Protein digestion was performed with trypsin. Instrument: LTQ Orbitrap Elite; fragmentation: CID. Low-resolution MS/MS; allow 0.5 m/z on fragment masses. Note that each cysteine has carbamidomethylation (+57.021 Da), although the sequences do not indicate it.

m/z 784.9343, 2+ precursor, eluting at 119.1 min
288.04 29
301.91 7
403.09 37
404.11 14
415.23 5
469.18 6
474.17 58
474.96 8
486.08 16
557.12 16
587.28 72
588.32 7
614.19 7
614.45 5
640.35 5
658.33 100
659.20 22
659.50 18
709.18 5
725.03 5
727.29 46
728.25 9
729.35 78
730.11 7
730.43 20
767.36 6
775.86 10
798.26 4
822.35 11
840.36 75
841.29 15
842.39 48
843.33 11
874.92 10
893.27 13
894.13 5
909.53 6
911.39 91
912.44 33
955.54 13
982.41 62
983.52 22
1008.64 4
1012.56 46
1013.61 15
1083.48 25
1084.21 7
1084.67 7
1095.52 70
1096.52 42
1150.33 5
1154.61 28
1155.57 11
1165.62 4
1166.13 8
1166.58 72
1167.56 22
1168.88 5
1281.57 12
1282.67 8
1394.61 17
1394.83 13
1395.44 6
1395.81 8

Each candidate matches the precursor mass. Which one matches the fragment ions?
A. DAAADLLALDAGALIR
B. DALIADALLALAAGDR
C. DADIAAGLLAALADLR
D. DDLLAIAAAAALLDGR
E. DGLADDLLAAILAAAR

Candidate C. b and y ions with a match: 8 for A, 3 for B, 24 for C, 3 for D and 6 for E.

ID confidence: near certain, 99%
What each peak is:
658.33  y6
911.39  b10
729.35  y7
840.36  b9
1166.58  b13
587.28  y5
1095.52  b12
982.41  b11
474.17  y4
842.39  y8
1012.56  y10
727.29  b8
1096.52  b12 13C
403.09  y3
912.44  b10 13C
288.04  y2
1154.61  y12
1083.48  y11
983.52  b11 13C
659.20  y6 13C
1167.56  b13 13C
1394.61  b15
557.12  b6
486.08  b5
841.29  b9 13C
1013.61  y10 13C
404.11  y3 13C
955.54  y9
1281.57  b14
822.35  b9-H2O
843.33  y8 13C
1155.57  y12 13C
775.86  p-H2O^2+
728.25  b8 13C
1282.67  b14 13C
301.91  b3
588.32  y5 13C
614.19  b7
709.18  b8-H2O
640.35  y6-H2O
415.23  b4